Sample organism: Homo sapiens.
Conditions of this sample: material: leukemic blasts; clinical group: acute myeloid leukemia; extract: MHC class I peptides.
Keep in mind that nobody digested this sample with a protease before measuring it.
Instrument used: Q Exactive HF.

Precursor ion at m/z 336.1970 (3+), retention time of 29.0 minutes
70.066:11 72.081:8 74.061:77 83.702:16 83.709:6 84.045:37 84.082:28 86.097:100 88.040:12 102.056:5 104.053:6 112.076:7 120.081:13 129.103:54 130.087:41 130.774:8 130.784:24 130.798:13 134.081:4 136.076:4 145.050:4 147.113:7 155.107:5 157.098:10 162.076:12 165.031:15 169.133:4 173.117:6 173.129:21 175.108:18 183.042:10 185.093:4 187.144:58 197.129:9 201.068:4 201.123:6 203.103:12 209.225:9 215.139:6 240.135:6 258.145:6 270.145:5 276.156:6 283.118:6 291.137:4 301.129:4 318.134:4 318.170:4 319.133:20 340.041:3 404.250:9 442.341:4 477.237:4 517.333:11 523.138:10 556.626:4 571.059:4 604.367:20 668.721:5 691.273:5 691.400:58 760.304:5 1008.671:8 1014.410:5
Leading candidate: TTLSSLKEK 99%
Modifications: none | Calculated monoisotopic mass: 1005.5706 Da | Error: -1.4 ppm | Share of listed intensity explained: 65% | Backbone bonds with an ion: 7 of 8 | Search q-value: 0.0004 | Protein: Cytosolic phospholipase A2 (PLA2G4A, P47712) | Taxon: Homo sapiens | Neutral mass: 1005.569 Da | Residues whose order the peaks leave open: none
Identified fragments: y1++ = 74.061; imm E-H2O = 84.045; imm K-NH3 = 84.082; imm L/I = 86.097; imm E = 102.056; y1-H2O+ = 129.103; y1-NH3+ = 130.087; y1+ = 147.113; internal-LS-CO = 173.129; a2+ = 175.108; b2-H2O+ = 185.093; internal-TL-CO = 187.144; internal-TL-H2O = 197.129; internal-LS = 201.123; b2+ = 203.103; internal-TL = 215.139; y2-H2O+ = 258.145; y2+ = 276.156; y3+ = 404.250; y4+ = 517.333; y5+ = 604.367; y6+ = 691.400